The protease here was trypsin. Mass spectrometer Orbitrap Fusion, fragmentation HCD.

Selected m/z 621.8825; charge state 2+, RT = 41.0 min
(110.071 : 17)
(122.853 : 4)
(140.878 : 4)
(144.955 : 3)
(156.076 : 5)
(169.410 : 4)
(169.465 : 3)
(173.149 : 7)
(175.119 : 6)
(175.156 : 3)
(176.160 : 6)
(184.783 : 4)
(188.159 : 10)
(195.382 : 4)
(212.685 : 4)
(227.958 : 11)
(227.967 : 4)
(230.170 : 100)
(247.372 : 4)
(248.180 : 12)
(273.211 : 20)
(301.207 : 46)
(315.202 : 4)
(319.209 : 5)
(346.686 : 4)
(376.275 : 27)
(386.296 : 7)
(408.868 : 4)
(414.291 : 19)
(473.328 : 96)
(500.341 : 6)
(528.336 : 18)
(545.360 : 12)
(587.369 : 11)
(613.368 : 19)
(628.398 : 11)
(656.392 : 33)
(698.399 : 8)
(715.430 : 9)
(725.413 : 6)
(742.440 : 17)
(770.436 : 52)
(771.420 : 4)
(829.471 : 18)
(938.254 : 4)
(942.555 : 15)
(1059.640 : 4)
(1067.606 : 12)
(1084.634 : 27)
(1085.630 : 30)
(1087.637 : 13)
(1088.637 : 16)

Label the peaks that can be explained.
whole tag 230.170, y(2) 473.328, b(5) 770.436, b(1) 301.207, b(4) 656.392, y(1) 376.275, a(1) 273.211, precursor-NH3^2 613.368, b(2) 414.291, b(3) 528.336, y(5) 829.471, a(5) 742.440, y(6) 942.555, y(3) 587.369, a(4) 628.398, y(4) 715.430, y(4)-NH3 698.399, a(2) 386.296, a(3) 500.341

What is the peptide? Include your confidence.
(+229.16)-ALNQNPK(+229.16) (almost certain, 99%)

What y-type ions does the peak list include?
y1, y2, y3, y4, y5 and y6.